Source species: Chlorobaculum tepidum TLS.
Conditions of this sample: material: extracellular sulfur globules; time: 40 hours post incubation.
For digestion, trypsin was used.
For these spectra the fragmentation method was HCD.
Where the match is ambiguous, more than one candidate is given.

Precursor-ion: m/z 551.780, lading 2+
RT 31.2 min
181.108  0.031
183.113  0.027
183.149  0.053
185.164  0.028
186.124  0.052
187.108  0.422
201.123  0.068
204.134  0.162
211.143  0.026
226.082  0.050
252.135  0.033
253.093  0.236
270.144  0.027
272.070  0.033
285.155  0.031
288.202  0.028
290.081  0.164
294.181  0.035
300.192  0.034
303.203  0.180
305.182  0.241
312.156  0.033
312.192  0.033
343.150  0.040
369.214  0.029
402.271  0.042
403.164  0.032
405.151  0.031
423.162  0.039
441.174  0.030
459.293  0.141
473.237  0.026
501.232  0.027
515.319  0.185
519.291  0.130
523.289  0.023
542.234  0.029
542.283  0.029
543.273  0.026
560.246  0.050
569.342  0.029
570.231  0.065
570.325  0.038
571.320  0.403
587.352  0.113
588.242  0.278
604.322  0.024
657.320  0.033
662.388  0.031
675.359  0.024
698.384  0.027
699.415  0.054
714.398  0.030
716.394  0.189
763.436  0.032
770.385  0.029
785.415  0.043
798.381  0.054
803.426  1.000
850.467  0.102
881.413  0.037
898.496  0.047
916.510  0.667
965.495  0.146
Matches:
1) HDSTFPITGK: 0.99
Elemental formula: C49H75N13O16
Theoretical neutral mass: 1101.5455 Da
Bond coverage: 8 of 9
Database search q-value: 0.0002
Protein match: Light-independent protochlorophyllide reductase iron-sulfur ATP-binding protein (bchL, Q9F714)
Measured neutral mass: 1101.545 Da
Order taken from the database: G9-K10
Fragment matches:
ion	m/z
y2-H2O	186.124
y2-NH3	187.108
y2	204.134
b2	253.093
internal-PIT-H2O	294.181
y3	305.182
internal-PIT	312.192
b6 2+	343.150
internal-PITG	369.214
b4-H2O	423.162
b4	441.174
y5	515.319
p-NH3 2+	543.273
a5	560.246
b5-H2O	570.231
b5	588.242
y6	662.388
y7	763.436
a7	770.385
b7	798.381
y8	850.467
b8-H2O	881.413
y9	965.495
Probably co-isolated: SVISEQGVGVK [z=2] - b3 300.192, y3 303.203, y4 402.271, y5 459.293, y6 587.352, y7 716.394, y8 803.426, y9 916.510